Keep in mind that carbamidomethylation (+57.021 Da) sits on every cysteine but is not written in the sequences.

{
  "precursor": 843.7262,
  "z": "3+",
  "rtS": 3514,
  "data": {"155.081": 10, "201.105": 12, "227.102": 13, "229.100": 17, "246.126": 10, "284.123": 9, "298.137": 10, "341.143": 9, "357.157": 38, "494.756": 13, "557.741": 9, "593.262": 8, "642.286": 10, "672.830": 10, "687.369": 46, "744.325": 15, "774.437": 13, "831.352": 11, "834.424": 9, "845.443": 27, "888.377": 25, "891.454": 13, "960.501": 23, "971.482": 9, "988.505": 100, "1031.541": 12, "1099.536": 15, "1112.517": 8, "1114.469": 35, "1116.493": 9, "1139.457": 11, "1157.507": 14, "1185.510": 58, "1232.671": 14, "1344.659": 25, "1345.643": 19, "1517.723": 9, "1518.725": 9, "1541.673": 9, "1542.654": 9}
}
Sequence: GASDRDAASGPEAPMQPGFPENLSK - 0.90
Modifications: none; Mass error: -1.3 ppm; Share of listed intensity explained: 76%; Backbone bonds with an ion: 9 of 24; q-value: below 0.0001; From protein: 2-aminoethanethiol dioxygenase (ADO, Q96SZ5); Measured neutral mass: 2528.157 Da; Order not shown by the fragments: G1-A8, P11-E12, P14-Q16, P20-K25
Peak annotations: 155.081 internal GP, 201.105 internal PM-CO, 227.102 internal PE, 229.100 internal PM, 284.123 internal GPE, 298.137 internal PEA, 341.143 internal PEN, 357.157 internal PMQ, 494.756 y9^2, 557.741 b12^2, 593.262 b13^2, 642.286 internal PGFPEN, 672.830 y12^2, 687.369 y6, 744.325 b8, 831.352 b9, 834.424 y7, 888.377 b10, 891.454 y8, 971.482 y9-NH3, 988.505 y9, 1099.536 y10-NH3, 1114.469 b12, 1157.507 a13, 1185.510 b13, 1344.659 y12, 1541.673 b16

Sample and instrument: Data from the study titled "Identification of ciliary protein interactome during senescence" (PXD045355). Organism(s): Homo sapiens. For digestion, trypsin was used. Source instrument: Q Exactive.